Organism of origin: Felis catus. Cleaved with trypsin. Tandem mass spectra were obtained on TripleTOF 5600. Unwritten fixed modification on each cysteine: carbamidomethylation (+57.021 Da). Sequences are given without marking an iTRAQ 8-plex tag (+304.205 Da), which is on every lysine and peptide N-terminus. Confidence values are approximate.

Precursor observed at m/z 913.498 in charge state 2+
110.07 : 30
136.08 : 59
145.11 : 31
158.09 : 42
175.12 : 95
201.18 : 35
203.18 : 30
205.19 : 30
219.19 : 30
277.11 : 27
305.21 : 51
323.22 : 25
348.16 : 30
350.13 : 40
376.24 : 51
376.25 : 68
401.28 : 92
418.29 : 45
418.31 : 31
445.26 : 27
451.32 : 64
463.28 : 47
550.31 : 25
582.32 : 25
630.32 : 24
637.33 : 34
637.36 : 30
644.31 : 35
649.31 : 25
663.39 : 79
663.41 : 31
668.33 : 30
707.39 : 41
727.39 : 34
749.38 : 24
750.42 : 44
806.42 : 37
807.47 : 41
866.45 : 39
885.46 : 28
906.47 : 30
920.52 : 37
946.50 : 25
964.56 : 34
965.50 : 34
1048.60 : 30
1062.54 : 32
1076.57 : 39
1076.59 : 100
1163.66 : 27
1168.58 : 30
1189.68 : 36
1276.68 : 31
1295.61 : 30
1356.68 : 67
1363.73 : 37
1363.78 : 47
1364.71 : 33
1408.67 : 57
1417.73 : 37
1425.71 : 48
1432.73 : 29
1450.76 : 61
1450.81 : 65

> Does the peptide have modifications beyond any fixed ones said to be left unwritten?
No modifications to list.

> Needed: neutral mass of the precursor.
Mass (neutral) 1824.981 Da, computed as (m/z − 1.00728) × 2.

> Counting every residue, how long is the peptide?
A total of 14 residues.

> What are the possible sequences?
ASSSLGLQDFDLLR [secure]

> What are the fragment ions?
175.12 is y1 | 401.28 is y3 | 663.39 is y5 | 906.47 is y7 | 1076.57 is y9 | 1189.68 is y10 | 1276.68 is y11 | 1363.73 is y12 | 1450.76 is y13 | 376.25 is b1 | 463.28 is b2 | 550.31 is b3 | 750.42 is b5 | 920.52 is b7 | 1048.60 is b8 | 1425.71 is b11 | 630.32 is y11-17^2 | 1432.73 is y13-18 | 1408.67 is b11-17

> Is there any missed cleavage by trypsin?
Zero.

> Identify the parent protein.
Protein kinase C (PRKCI, A0ABI7WWP6), residues 245 to 258.

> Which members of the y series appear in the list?
y1, y3, y5, y7, y9, y10, y11, y12 and y13.